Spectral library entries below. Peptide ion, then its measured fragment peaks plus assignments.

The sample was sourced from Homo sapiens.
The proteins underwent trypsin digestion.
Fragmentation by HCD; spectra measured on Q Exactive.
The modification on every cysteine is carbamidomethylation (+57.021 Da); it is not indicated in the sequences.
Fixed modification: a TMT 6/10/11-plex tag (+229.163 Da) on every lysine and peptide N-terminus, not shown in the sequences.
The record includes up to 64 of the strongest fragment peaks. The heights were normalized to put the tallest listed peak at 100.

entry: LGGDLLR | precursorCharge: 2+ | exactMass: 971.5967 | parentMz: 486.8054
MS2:
120.081 : 1 / 156.113 : 6 / 158.092 : 12 [y_1-NH3]
173.149 : 2 / 175.119 : 50 [y_1] / 186.153 : 2
188.160 : 3 / 199.181 : 5 [internal-LL-CO] / 227.175 : 3 [internal-LL]
230.077 : 2 [internal-GGD] / 230.170 : 36 [tag ion] / 248.181 : 14
271.176 : 9 [y_2-NH3] / 288.203 : 2 [y_2] / 315.166 : 3
315.259 : 7 [a_1] / 343.161 : 4 [internal-GGDL] / 343.254 : 12 [b_1]
348.697 : 1 / 365.239 : 1 / 366.248 : 1
376.276 : 4 / 384.259 : 1 [y_3-NH3] / 401.287 : 43 [y_3]
411.223 : 1 / 428.250 : 2 / 456.244 : 1
457.297 : 5 [b_3] / 474.324 : 3 / 500.341 : 7
571.319 : 2 / 572.324 : 100 [b_4] / 613.328 : 1 [y_6-NH3]
630.357 : 10 [y_6] / 634.047 : 1 / 644.356 : 1
657.416 : 8 [a_5] / 684.424 : 1 / 685.408 : 33 [b_5]
743.441 : 7 / 770.496 : 2 [a_6] / 783.447 : 1
797.453 : 3 / 798.493 : 4 [b_6] / 800.465 : 5
814.478 : 12 / 815.479 : 23 / 817.487 : 20
818.488 : 21 / 856.749 : 1 / 875.521 : 1
922.802 : 1
Est. probability: 0.95

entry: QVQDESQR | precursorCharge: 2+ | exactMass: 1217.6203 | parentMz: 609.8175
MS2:
149.045 : 3 / 158.092 : 6 [y_1-NH3] / 167.055 : 22
175.119 : 67 [y_1] / 175.156 : 4 / 176.159 : 6
188.160 : 4 / 199.072 : 4 / 216.098 : 7 [internal-SQ]
221.084 : 7 / 225.043 : 11 / 228.134 : 4 [internal-VQ]
230.170 : 57 [tag ion] / 239.095 : 58 / 245.077 : 6 [internal-DE]
268.140 : 6 / 268.978 : 4 / 269.124 : 14
285.009 : 54 / 286.151 : 12 [y_2-NH3] / 299.062 : 45
303.020 : 14 / 303.177 : 5 [y_2] / 330.234 : 36 [a_1]
338.146 : 4 / 344.976 : 7 / 355.070 : 96
356.156 : 11 / 358.228 : 75 [b_1] / 373.079 : 9
373.183 : 7 [y_3-NH3] / 390.209 : 42 [y_3] / 400.985 : 4
415.037 : 6 / 418.995 : 17 / 429.303 : 16 [a_2]
457.297 : 50 [b_2] / 501.241 : 12 [y_4-H2O] / 519.252 : 94 [y_4]
585.356 : 31 [b_3] / 600.811 : 10 [parent-H2O++] / 601.306 : 18 [parent-NH3++]
634.277 : 5 [y_5] / 683.355 : 11 [b_4-NH3] / 699.382 : 4
700.382 : 100 [b_4] / 745.312 : 4 [y_6-NH3] / 762.338 : 15 [y_6]
801.429 : 13 [a_5] / 829.427 : 33 [b_5] / 861.406 : 35 [y_7]
888.462 : 12 [a_6] / 899.451 : 4 / 916.458 : 22 [b_6]
972.439 : 5 / 989.463 : 17 / 1017.331 : 4
1043.486 : 5 / 1044.484 : 14 / 1046.491 : 6
1060.501 : 4 / 1061.499 : 50 / 1062.503 : 93
1182.282 : 4
Est. probability: 0.99

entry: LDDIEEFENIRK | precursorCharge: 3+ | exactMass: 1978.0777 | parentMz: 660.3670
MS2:
120.081 : 22 [immonium F] / 136.076 : 8 / 175.119 : 6
176.160 : 2 / 188.160 : 7 / 229.119 : 3 [internal-DI]
230.170 : 100 [tag ion] / 248.181 : 27 / 249.123 : 3 [internal-EF-CO]
277.119 : 6 [internal-EF] / 315.260 : 10 [a_1] / 323.234 : 3 [y_3++]
343.254 : 16 [b_1] / 344.146 : 3 [internal-DDI] / 371.742 : 6 [y_4-NH3++]
376.276 : 47 [y_1] / 380.255 : 17 [y_4++] / 458.281 : 25 [b_2]
472.269 : 3 / 473.329 : 9 / 477.325 : 3
489.361 : 3 / 501.324 : 3 / 515.350 : 20 [y_2-NH3]
518.311 : 20 [y_6++] / 529.356 : 3 / 573.309 : 67 [b_3]
582.833 : 15 [y_7++] / 628.434 : 9 [y_3-NH3] / 647.353 : 7 [y_8++]
686.393 : 25 [b_4] / 703.897 : 30 [y_9++] / 742.474 : 14 [y_4-NH3]
752.900 : 3 [y_10-NH3++] / 761.409 : 15 [y_10++] / 769.439 : 5
787.443 : 3 [a_5] / 802.414 : 3 [b_11++] / 811.418 : 18
815.435 : 36 [b_5] / 818.923 : 12 [y_11++] / 871.521 : 9 [y_5-NH3]
875.466 : 8 / 882.519 : 3 / 888.548 : 3 [y_5]
902.467 : 8 / 902.969 : 12 / 910.984 : 19
911.483 : 30 / 916.486 : 6 [a_6] / 944.477 : 29 [b_6]
1035.618 : 8 [y_6] / 1049.530 : 3 / 1091.552 : 11 [b_7]
1164.666 : 6 [y_7] / 1220.588 : 8 [b_8] / 1249.661 : 3
1250.658 : 3 / 1293.704 : 7 [y_8] / 1334.637 : 2 [b_9]
1646.819 : 3 / 1662.818 : 3 / 1664.838 : 11
1671.849 : 3
Est. probability: 0.99

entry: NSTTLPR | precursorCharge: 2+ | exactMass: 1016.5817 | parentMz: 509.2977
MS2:
120.081 : 10 / 136.076 : 4 / 140.082 : 21
158.092 : 21 [y_1-NH3] / 175.119 : 58 [y_1] / 175.156 : 9
181.109 : 5 / 188.160 : 13 / 209.103 : 16
212.140 : 10 / 227.114 : 21 / 230.151 : 4
230.170 : 79 [tag ion] / 248.181 : 53 / 248.639 : 5
255.145 : 85 [y_2-NH3] / 272.124 : 4 / 272.172 : 29 [y_2]
273.212 : 4 / 298.151 : 4 / 316.219 : 10 [a_1]
331.208 : 9 / 344.213 : 23 [b_1] / 361.211 : 11
368.229 : 9 [y_3-NH3] / 376.276 : 16 / 385.256 : 9 [y_3]
420.993 : 5 / 431.247 : 17 [b_2] / 447.314 : 7
462.260 : 4 / 486.304 : 10 [y_4] / 487.286 : 10
490.254 : 18 / 500.293 : 4 [parent-H2O++] / 500.786 : 15 [parent-NH3++]
504.298 : 5 [a_3] / 514.285 : 12 [b_3-H2O] / 532.294 : 33 [b_3]
573.291 : 9 / 587.350 : 9 [y_5] / 589.313 : 26
591.299 : 19 / 605.346 : 17 [a_4] / 615.330 : 36 [b_4-H2O]
633.341 : 100 [b_4] / 674.381 : 16 [y_6] / 676.317 : 5
692.349 : 26 / 718.429 : 18 [a_5] / 720.343 : 71
728.413 : 10 [b_5-H2O] / 744.375 : 5 / 746.425 : 44 [b_5]
763.385 : 10 / 788.427 : 13 / 791.380 : 32
815.435 : 4 / 816.438 : 8 / 842.443 : 4
843.443 : 10 / 859.463 : 34 / 860.463 : 76
863.471 : 37
Est. probability: 0.99

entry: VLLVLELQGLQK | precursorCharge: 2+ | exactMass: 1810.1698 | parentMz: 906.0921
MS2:
173.150 : 2 / 176.160 : 8 / 185.165 : 1
186.154 : 2 / 188.160 : 7 / 214.336 : 1
229.167 : 2 / 230.171 : 100 [tag ion] / 254.250 : 2
271.178 : 1 / 301.244 : 30 [a_1] / 328.254 : 2
329.239 : 53 [b_1] / 331.255 : 1 / 349.244 : 9
375.273 : 2 / 376.276 : 25 [y_1] / 377.239 : 24
384.283 : 2 / 386.037 : 2 / 414.328 : 7 [a_2]
442.323 : 56 [b_2] / 487.307 : 6 [y_2-NH3] / 496.313 : 3
504.336 : 19 [y_2] / 510.540 : 2 / 524.309 : 16
527.413 : 3 [a_3] / 529.415 : 2 / 555.408 : 63 [b_3]
617.418 : 3 [y_3] / 624.818 : 2 / 625.355 : 7
626.484 : 2 [a_4] / 653.351 : 16 / 654.476 : 42 [b_4]
674.441 : 28 [y_4] / 734.234 : 2 / 740.380 : 2
741.387 : 2 / 758.393 : 7 / 767.560 : 25 [b_5]
785.476 : 2 [y_5-NH3] / 802.500 : 16 [y_5] / 868.607 : 2 [a_6]
888.456 : 2 / 896.605 : 27 [b_6] / 915.582 : 20 [y_6]
1009.691 : 8 [b_7] / 1026.620 : 3 [y_7-H2O] / 1044.628 : 13 [y_7]
1137.748 : 6 [b_8] / 1157.708 : 17 [y_8] / 1194.780 : 5
1229.089 : 2 / 1256.781 : 11 [y_9] / 1307.841 : 2 [b_10]
1315.295 : 2 / 1357.402 : 2 / 1369.868 : 7 [y_10]
1482.941 : 8 [y_11] / 1544.566 : 2 / 1654.049 : 3
1657.058 : 2
Est. probability: 0.99

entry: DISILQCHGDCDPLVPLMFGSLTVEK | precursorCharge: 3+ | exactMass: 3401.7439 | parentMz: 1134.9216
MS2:
183.149 : 13 [internal-PL-CO] / 211.144 : 18 [internal-PL] / 230.170 : 14 [tag ion]
298.097 : 4 [internal-CH] / 310.213 : 3 [internal-PLV] / 342.185 : 6 [internal-PLM]
345.197 : 15 [b_1] / 376.276 : 20 [y_1] / 430.286 : 4 [a_2]
458.281 : 6 [b_2] / 470.146 : 4 [internal-CHGD] / 489.252 : 3 [internal-PLMF]
505.318 : 15 [y_2] / 545.313 : 15 [b_3] / 584.820 : 6
585.172 : 11 / 598.818 : 6 [b_8++] / 604.387 : 10 [y_3]
627.328 : 7 [b_9++] / 630.404 : 5 [a_4] / 640.388 : 5 [b_4-H2O]
658.397 : 20 [b_4] / 684.842 : 23 [b_10++] / 705.434 : 20 [y_4]
743.485 : 3 [a_5] / 745.206 : 6 / 750.860 : 8
764.857 : 10 [b_11++] / 767.860 : 4 / 771.481 : 20 [b_5]
776.867 : 7 / 788.509 : 3 / 813.366 : 14 [b_12-H2O++]
818.518 : 7 [y_5] / 821.868 : 3 / 822.371 : 100 [b_12++]
825.395 : 3 / 826.903 : 5 / 829.427 : 3
870.896 : 14 [b_13++] / 871.547 : 3 [a_6] / 899.539 : 20 [b_6]
904.435 : 3 / 905.554 : 6 [y_6] / 913.443 : 16
918.433 : 3 [b_14-H2O++] / 918.933 : 3 [b_14-NH3++] / 927.439 : 16 [b_14++]
962.571 : 17 [y_7] / 962.979 : 4 / 968.563 : 5
976.975 : 7 [b_15++] / 986.346 : 4 / 1031.572 : 5 [a_7]
1059.571 : 17 [b_7] / 1109.638 : 14 [y_8] / 1196.624 : 5 [b_8]
1240.684 : 9 [y_9] / 1353.761 : 3 [y_10] / 1432.803 : 3 [y_11-H2O]
1449.807 : 3 / 1450.817 : 41 [y_11] / 1643.743 : 8 [b_12]
1760.020 : 3 [y_14]
Est. probability: 0.99